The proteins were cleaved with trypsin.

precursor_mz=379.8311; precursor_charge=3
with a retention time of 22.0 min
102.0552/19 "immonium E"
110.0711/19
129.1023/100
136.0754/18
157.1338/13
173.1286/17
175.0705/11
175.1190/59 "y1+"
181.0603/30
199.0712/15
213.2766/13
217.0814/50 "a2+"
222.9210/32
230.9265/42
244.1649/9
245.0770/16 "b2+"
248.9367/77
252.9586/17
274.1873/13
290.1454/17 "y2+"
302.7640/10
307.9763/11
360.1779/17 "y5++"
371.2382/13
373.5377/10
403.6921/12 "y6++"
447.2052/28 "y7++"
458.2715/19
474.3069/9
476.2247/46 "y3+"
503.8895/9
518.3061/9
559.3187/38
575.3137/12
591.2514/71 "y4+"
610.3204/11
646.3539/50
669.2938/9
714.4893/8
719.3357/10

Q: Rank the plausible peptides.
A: DESSKDWDR
Certainty: 99%